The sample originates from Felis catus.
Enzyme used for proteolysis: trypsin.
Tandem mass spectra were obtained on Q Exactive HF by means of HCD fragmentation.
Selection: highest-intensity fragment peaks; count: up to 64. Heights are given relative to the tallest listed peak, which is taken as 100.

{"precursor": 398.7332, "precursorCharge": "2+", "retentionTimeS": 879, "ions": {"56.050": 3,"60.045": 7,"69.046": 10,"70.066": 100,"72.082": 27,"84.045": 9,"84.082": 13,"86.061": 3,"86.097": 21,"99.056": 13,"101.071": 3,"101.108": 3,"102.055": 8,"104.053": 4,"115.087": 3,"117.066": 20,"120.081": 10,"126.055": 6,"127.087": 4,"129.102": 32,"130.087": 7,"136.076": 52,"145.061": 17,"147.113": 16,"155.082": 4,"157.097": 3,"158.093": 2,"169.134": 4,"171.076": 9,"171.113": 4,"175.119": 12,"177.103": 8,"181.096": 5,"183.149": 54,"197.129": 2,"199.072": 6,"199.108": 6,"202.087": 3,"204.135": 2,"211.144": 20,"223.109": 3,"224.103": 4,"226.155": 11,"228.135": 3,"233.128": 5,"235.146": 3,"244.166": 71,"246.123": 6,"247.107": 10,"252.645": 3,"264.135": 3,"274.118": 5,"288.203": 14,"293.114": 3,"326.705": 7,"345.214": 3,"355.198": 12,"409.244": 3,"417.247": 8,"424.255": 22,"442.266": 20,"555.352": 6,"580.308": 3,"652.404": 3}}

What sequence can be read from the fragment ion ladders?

The precursor is at m/z 398.7332, its charge is 2+, and its neutral mass is 795.452 Da.

y series from the C-terminal end, starting value H2O + H+ (19.018):
y1 147.113: +128.095 = K
y2 244.166: +97.053 = P
y3 345.214: +101.048 = T
y4 442.266: +97.052 = P
y5 555.352: +113.086 = L/I
y6 652.404: +97.052 = P
What is left from the last y ion to MH+: 144.06 = a gap that may be G + S (this step gives no order)

b ladder (N-terminus first), start = proton (1.007):
b2 145.061: +144.054 = a gap that may be G + S (this step gives no order)
b4 355.198: +210.137 = a gap that may be L/I + P (this step gives no order)

What the steps support is {144.054}PLPTPK; they leave the rest open. Mass does not tell L from I, so L stands for either.

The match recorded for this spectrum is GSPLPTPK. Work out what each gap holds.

The gap of 144.054 is GS, calculated 144.053.
The whole peptide comes to 795.449 Da, against 795.452 measured.

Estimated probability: 0.99
Assigned peaks: 70.066 is immonium P | 244.166 is y2 | 183.149 is int PL-CO | 129.102 is y1-H2O | 424.255 is y4-H2O | 86.097 is immonium L/I | 442.266 is y4 | 211.144 is int PL | 117.066 is a2 | 145.061 is b2 | 147.113 is y1 | 84.082 is immonium K-NH3 | 355.198 is b4 | 226.155 is y2-H2O | 326.705 is y6^2 | 60.045 is immonium S | 130.087 is y1-NH3 | 199.108 is int PT | 555.352 is y5 | 181.096 is int PT-H2O | 171.113 is int PT-CO | 224.103 is b3-H2O | 652.404 is y6 | 101.108 is immonium K | 345.214 is y3 | 409.244 is int PLPT